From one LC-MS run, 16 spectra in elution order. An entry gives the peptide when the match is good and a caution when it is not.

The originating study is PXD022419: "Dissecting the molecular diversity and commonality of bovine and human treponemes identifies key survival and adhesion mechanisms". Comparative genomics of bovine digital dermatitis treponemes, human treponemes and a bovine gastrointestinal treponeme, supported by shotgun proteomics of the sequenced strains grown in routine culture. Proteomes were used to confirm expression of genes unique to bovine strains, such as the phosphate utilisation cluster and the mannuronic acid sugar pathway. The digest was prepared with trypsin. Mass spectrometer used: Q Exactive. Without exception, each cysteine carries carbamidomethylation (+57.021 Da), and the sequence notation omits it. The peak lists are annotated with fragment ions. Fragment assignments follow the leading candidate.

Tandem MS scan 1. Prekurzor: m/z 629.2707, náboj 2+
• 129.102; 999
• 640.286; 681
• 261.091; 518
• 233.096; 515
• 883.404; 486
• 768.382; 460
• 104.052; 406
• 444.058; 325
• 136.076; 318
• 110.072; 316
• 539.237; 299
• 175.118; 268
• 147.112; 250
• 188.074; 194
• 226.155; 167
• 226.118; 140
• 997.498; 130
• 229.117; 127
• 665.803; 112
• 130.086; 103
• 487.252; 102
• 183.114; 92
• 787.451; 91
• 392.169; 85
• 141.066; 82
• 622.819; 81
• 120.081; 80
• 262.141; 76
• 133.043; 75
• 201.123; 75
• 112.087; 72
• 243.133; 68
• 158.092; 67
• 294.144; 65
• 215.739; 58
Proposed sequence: unidentified
A peptide near this m/z would explain some peaks: MELDKTFCGR (2+, m/z 628.79): y1 175.118, b2 261.091, y3 392.169, y4 539.237, y5 640.286, y6 768.382, y7 883.404

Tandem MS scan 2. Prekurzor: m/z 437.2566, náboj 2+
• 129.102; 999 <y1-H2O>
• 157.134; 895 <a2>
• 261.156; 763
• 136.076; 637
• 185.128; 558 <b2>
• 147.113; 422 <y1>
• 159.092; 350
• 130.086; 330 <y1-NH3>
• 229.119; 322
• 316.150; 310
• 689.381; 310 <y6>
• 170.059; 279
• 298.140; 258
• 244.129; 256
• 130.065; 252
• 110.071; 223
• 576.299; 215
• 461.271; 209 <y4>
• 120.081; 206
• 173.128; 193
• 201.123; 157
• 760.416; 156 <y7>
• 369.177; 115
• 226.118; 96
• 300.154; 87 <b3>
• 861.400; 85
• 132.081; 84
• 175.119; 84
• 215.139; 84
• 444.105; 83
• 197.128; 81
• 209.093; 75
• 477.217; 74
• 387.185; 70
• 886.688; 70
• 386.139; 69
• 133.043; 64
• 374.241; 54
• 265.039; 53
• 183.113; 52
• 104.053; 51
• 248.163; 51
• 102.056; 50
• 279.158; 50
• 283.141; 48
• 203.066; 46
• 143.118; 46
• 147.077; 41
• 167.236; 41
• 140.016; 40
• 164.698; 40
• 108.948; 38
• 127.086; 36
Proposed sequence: IADILNSK [0.75]; else LAIVSDQK [0.10]; else something unlisted [0.15]

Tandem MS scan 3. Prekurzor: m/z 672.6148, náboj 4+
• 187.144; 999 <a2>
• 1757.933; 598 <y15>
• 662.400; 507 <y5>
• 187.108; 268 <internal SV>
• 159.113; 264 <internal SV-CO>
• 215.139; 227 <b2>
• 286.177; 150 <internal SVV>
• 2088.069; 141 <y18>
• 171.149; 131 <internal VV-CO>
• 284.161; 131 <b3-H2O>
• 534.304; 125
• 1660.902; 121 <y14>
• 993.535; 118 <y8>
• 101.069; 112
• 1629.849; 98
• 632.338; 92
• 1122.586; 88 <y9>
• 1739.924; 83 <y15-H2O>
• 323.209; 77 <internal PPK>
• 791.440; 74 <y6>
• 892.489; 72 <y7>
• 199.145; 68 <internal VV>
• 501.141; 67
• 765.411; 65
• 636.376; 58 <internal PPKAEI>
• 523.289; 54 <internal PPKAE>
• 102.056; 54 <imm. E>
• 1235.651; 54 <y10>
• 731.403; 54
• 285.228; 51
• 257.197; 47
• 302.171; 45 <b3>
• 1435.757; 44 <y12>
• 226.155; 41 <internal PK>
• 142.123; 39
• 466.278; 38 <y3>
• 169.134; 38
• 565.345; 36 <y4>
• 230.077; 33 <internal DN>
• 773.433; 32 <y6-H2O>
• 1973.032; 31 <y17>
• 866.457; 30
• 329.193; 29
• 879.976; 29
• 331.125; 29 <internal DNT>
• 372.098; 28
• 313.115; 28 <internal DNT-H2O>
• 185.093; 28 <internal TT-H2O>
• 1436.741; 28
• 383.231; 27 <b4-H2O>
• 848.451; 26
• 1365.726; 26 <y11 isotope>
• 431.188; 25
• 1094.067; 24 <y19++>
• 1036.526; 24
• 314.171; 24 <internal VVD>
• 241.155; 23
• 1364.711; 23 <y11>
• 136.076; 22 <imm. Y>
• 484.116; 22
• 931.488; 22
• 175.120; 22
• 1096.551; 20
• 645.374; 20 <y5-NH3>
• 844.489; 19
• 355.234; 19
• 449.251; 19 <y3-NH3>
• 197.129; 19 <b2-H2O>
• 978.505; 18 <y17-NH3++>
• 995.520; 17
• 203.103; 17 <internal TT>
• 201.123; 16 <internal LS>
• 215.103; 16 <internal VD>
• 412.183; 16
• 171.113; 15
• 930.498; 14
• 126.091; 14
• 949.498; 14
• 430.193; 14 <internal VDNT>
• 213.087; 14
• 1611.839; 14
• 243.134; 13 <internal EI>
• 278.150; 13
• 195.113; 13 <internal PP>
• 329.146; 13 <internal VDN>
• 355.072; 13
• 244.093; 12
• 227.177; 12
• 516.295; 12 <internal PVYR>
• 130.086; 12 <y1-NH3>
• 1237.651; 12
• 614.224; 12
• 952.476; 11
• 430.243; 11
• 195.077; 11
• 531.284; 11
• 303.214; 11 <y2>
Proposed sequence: TLSVVVDNTPPKAEIETTEPVYRK as its M+1 isotope [0.90]

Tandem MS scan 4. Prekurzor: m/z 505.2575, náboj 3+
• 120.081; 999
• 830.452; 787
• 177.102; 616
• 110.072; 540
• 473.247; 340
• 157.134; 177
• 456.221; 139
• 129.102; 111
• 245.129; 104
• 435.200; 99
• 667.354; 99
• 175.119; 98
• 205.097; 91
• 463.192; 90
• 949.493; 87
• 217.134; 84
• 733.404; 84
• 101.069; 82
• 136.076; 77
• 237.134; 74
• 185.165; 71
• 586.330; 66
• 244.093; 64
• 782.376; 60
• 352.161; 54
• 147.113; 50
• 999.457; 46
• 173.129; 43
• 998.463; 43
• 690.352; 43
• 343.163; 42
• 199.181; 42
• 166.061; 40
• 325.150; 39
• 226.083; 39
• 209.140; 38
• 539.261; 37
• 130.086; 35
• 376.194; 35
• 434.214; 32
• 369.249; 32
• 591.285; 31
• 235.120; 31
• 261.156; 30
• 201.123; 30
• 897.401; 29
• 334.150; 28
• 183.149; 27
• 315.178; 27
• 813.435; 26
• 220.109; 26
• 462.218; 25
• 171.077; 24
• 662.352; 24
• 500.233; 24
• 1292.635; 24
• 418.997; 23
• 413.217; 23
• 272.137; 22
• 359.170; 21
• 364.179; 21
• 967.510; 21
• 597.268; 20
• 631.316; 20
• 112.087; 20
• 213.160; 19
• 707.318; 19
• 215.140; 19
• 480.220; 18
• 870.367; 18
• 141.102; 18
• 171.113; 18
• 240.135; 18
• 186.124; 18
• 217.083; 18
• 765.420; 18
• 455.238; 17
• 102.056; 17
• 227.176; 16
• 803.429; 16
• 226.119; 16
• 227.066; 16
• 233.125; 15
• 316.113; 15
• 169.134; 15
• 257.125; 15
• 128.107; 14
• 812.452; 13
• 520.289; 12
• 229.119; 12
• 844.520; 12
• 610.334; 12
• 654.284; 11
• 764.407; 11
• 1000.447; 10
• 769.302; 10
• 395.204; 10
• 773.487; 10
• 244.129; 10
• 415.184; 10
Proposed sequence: unassigned
A peptide near this m/z would explain some peaks: KFADEVIIVTDDGSYGRK (4+, m/z 504.01): y1 147.113, y5 610.334, y6 667.354, y7 782.376, b7 803.429, y8 897.401

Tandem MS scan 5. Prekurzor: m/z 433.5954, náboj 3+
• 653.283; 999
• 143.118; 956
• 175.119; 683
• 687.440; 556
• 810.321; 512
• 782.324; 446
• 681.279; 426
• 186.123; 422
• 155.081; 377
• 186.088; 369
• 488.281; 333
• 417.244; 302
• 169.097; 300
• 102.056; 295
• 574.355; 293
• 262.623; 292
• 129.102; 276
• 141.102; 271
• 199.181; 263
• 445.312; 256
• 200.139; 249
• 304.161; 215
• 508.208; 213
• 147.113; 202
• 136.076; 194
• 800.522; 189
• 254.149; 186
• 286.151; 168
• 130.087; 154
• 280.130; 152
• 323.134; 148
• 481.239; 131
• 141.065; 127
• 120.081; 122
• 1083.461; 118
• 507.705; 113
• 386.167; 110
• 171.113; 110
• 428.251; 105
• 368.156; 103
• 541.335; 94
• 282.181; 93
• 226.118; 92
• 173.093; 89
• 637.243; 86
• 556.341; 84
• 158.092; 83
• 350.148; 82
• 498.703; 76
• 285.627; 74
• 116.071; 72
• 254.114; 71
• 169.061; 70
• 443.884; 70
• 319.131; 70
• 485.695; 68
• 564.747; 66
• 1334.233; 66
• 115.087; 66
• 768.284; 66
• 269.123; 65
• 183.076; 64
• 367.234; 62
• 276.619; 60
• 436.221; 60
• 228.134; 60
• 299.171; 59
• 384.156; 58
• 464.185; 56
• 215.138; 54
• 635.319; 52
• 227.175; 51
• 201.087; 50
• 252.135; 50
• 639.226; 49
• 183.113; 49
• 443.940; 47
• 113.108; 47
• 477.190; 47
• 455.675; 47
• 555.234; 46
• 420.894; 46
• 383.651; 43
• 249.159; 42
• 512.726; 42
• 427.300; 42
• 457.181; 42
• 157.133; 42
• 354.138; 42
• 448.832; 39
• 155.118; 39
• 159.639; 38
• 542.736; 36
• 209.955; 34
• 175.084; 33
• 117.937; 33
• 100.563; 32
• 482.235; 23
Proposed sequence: unassigned

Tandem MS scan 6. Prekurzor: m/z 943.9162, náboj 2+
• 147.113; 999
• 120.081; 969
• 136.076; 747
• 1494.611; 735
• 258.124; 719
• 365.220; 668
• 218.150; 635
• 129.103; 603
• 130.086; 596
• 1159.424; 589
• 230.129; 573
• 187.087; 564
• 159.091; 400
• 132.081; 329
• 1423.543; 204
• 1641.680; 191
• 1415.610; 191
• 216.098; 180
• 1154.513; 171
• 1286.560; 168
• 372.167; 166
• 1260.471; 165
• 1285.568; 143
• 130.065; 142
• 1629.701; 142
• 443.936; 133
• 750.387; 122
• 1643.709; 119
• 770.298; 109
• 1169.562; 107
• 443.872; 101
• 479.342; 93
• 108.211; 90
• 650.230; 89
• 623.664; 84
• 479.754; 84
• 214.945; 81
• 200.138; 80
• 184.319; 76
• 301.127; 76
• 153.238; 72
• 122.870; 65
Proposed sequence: no reliable match

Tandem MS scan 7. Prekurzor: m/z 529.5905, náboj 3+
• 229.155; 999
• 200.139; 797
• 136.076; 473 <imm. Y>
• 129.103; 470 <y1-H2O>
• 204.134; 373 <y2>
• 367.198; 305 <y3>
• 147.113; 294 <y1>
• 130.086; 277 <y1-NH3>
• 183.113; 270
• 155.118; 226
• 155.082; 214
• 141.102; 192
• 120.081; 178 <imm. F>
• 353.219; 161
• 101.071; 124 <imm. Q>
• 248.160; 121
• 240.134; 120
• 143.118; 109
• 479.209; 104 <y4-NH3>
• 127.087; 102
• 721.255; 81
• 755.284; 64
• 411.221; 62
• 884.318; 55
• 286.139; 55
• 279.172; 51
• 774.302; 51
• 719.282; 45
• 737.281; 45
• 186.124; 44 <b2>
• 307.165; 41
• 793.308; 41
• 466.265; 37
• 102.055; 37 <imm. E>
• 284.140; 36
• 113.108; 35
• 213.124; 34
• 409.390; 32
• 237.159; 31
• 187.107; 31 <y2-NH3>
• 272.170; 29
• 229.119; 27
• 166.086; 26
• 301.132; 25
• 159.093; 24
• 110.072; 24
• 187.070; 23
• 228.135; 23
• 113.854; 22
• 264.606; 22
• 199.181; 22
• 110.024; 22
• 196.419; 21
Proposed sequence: KGTQDSNGFREYGK [0.40]; else GETKADYM[+15.9949]MAGVIGK [0.05]; else something unlisted [0.55]

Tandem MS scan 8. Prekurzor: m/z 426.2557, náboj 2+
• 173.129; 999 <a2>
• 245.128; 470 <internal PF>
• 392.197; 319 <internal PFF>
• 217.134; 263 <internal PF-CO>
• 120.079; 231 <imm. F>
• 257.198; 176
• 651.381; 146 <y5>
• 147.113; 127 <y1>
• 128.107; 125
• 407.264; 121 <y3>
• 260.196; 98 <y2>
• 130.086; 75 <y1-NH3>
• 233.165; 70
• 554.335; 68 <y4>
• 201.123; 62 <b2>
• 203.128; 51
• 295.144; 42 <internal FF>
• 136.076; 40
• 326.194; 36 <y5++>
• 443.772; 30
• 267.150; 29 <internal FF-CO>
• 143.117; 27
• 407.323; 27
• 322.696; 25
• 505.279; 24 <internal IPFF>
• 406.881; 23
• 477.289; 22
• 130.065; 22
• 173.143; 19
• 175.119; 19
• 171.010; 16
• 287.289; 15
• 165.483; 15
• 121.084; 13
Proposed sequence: SIPFFLK [0.85]; else something unlisted [0.15]

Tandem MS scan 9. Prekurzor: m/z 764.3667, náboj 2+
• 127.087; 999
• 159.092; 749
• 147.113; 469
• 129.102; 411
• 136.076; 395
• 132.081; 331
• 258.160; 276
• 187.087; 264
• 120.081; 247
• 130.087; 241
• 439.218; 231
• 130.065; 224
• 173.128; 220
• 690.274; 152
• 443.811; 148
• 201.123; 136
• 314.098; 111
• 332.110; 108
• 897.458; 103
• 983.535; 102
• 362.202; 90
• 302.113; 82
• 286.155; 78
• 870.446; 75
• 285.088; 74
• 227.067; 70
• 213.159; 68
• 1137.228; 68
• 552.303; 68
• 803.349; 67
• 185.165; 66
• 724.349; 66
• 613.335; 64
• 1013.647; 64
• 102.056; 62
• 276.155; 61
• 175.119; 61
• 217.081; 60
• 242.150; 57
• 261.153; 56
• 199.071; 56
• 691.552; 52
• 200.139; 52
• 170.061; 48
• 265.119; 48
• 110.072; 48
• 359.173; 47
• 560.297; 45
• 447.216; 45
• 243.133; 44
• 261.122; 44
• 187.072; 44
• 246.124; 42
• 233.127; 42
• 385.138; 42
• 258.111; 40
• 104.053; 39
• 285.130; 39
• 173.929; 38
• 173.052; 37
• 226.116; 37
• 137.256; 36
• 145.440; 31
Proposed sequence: unknown

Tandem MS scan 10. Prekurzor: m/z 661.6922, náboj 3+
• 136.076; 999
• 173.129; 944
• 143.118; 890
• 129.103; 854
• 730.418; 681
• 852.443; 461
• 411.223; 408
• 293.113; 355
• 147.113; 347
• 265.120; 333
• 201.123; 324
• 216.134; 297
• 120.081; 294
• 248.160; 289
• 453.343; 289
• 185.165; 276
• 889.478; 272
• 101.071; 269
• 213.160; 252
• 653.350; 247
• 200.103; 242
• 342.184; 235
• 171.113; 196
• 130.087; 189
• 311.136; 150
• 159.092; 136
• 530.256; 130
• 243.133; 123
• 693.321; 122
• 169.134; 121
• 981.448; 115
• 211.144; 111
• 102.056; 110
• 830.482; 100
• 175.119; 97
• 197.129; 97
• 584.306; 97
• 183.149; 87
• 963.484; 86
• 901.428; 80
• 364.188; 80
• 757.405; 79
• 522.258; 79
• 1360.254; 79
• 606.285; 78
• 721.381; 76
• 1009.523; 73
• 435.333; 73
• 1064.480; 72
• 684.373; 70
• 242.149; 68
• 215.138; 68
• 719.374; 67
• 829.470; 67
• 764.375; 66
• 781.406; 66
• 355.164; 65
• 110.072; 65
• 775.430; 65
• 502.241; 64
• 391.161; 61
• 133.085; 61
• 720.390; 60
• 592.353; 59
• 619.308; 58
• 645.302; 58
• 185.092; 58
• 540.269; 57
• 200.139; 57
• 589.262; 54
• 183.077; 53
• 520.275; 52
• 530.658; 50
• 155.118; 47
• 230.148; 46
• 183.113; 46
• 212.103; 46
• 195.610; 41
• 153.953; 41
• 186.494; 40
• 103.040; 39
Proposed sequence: none found

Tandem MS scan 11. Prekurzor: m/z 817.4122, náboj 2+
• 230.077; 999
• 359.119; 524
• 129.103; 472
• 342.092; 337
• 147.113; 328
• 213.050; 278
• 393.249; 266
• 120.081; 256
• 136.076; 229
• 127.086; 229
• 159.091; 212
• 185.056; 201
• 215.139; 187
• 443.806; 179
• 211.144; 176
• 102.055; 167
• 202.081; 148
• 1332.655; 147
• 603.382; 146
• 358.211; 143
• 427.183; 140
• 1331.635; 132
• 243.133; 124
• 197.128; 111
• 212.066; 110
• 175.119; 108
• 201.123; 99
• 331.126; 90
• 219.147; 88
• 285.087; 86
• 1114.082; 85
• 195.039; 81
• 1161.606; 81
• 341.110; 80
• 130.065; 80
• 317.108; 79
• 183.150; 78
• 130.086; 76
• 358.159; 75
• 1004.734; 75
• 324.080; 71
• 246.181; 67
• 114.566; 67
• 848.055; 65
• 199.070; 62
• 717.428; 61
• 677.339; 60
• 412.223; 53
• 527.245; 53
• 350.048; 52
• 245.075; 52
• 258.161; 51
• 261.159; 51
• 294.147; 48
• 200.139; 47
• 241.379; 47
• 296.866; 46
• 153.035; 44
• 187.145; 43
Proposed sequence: unknown

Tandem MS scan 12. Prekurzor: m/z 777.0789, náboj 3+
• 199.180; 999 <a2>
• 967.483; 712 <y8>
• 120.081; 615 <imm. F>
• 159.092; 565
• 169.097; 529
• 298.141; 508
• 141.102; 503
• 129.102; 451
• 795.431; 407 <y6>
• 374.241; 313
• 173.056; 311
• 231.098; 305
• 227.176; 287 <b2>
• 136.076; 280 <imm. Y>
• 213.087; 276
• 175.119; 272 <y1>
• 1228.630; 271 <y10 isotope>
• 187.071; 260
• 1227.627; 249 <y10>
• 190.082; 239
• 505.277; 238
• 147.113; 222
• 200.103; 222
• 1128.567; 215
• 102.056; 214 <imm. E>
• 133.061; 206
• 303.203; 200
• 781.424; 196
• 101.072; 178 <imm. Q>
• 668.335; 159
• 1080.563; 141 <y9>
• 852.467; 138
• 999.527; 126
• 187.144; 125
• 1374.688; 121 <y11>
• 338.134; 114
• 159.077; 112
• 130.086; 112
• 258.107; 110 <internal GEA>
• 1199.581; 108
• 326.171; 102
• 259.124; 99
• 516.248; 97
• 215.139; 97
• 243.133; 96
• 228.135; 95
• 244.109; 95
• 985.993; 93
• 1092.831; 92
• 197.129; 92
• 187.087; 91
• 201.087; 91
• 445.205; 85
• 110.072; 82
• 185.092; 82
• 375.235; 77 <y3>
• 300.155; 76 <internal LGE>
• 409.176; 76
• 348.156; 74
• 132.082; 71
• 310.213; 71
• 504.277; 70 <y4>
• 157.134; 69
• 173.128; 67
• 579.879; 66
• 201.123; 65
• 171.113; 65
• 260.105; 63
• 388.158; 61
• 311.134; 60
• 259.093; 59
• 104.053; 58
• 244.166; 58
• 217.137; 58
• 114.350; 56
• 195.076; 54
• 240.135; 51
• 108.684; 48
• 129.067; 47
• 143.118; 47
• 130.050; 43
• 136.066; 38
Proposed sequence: IIETLGEAQFFLGDYKESLR [0.90]
Likely also present: EEPAEFALYMAGVK (2+, m/z 777.88): y1 147.113, b2 259.093, y3 303.203, y4 374.241, y5 505.277, y7 781.424, y8 852.467, y9 999.527, y10 1128.567

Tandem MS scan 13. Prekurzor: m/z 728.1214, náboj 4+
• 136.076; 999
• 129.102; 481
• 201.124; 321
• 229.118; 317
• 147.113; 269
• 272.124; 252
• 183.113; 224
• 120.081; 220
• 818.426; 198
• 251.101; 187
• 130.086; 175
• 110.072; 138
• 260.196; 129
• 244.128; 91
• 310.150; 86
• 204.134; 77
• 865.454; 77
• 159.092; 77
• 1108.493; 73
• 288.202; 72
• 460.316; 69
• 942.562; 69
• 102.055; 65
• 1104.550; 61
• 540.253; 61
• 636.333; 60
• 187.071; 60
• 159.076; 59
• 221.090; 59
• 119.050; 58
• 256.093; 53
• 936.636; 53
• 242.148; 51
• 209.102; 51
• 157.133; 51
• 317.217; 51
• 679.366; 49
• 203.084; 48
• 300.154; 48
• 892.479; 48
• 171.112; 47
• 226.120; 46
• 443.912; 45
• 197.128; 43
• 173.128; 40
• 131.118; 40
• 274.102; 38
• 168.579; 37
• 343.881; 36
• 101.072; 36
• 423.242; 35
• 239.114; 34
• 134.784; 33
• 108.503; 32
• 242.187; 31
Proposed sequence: no reliable match

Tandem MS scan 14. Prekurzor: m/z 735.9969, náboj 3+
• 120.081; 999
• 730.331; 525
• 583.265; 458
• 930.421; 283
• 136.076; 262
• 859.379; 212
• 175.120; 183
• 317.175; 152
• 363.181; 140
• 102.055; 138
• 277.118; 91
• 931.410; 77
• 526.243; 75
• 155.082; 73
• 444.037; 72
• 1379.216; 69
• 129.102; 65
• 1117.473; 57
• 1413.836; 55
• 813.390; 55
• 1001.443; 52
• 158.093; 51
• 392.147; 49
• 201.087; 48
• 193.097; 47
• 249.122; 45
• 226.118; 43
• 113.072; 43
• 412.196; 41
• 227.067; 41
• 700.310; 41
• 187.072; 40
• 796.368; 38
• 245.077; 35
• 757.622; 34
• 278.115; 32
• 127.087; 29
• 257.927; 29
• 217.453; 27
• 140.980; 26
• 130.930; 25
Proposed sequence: no peptide assigned
A peptide near this m/z would explain some peaks: GPAWSNSLFEDAAEFGYGMR (3+, m/z 735.66): b2 155.082, y1 175.120, b3 226.118, y3 363.181, b4 412.196, y4 526.243, y5 583.265, y6 730.331, b8 813.390, y7 859.379

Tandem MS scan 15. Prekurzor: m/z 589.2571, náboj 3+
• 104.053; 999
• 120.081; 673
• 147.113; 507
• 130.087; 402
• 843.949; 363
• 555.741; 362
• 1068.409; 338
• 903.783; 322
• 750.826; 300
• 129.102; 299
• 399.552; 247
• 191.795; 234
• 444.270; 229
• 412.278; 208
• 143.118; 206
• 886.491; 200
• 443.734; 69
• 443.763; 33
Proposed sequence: none found

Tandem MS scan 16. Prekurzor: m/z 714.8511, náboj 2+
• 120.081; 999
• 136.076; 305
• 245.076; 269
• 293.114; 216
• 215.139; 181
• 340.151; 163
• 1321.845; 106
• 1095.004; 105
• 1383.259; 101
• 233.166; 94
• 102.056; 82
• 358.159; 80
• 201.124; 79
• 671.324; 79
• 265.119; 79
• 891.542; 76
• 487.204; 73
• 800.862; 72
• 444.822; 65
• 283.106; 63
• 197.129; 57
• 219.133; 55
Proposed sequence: not identified